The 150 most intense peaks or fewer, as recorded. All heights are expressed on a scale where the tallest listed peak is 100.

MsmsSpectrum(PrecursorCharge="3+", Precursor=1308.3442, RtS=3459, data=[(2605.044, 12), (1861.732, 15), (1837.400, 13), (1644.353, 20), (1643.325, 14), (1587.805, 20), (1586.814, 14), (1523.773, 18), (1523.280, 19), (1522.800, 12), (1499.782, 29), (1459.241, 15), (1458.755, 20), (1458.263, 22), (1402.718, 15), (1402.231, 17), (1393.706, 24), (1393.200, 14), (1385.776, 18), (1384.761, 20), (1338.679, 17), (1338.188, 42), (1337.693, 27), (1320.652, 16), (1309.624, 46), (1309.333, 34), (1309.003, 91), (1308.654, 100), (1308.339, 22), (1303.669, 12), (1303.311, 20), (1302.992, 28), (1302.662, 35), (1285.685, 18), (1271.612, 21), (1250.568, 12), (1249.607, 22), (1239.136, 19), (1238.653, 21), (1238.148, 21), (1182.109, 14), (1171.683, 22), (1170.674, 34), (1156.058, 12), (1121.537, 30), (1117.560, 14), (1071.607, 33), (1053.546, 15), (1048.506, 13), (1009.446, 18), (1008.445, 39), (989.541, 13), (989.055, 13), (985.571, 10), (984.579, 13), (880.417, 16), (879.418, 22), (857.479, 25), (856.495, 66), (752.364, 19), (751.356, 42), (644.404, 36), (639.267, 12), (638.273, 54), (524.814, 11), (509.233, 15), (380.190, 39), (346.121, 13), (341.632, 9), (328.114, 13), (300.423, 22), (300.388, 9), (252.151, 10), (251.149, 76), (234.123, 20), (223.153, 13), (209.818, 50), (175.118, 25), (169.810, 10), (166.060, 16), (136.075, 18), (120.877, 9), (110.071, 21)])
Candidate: unidentified

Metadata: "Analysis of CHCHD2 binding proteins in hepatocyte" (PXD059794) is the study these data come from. This sample is of Mus musculus origin. The proteins had been digested by trypsin. Instrument of acquisition: Q Exactive HF.